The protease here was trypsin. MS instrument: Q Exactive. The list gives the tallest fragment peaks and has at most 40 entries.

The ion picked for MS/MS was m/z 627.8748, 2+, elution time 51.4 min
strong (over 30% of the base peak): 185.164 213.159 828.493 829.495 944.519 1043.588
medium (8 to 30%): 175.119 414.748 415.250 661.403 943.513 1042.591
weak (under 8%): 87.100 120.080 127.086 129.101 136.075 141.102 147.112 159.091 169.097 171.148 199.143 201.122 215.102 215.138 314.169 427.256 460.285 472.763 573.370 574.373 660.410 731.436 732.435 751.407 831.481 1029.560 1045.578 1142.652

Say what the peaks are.
y1 = 175.119; y4 = 460.285; y5 = 573.370; y6 = 660.410; y7 = 731.436; y8 = 828.493; y8^2+ = 414.748; y9 = 943.513; y10 = 1042.591; b2 = 213.159; b4 = 427.256; a2 = 185.164; PA-CO internal = 141.102; PA internal = 169.097; VV-CO internal = 171.148; VV internal = 199.143; SI internal = 201.122; VD internal = 215.102; VVD internal = 314.169

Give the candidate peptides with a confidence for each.
IVVDPASISVVR
ID confidence: 0.99
Other possibilities: nothing close

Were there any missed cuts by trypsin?
Zero.

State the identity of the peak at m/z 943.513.
The annotation at m/z 943.513 is y9, which stands for the last 9 residues (DPASISVVR), charge 1+.

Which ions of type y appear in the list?
y1, y4, y5, y6, y7, y8, y9 and y10.